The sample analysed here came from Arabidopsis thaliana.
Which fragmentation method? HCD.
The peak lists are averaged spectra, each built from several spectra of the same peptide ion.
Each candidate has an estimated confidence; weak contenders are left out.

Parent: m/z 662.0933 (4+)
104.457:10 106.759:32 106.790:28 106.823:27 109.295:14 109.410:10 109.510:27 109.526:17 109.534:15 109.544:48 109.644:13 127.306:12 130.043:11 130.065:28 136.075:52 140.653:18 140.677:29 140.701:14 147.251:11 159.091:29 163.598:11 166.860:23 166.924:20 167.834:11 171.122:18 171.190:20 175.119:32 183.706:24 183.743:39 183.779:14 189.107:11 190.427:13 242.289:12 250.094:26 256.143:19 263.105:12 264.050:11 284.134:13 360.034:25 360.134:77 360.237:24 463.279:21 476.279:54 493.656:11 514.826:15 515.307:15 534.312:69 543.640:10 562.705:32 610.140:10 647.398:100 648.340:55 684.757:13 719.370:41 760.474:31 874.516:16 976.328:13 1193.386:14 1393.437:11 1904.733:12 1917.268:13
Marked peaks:
  175.12 y1 +R
  476.28 y4 +IST
  648.34 y6 +GD
  719.37 y7 +A
  463.28 b2 +(+304.21)-GT
  534.31 b3 +A
  647.40 b4 +I
  760.47 b5 +L
  874.52 b6 +N
  136.08 immonium Y
  159.09 immonium W
Proposed sequence: (+304.21)-GTAILNTVFDSYGPWAGDISTR, 90%
Chemical formula: C112[13C]7H181N30[15N]O37
Calculated mass: 2644.3440 Da
Intensity explained: 34%
Bonds covered: 9 of 21
Residues the ladder does not order: G1-T2, T7-W15, G17-D18, I19-T21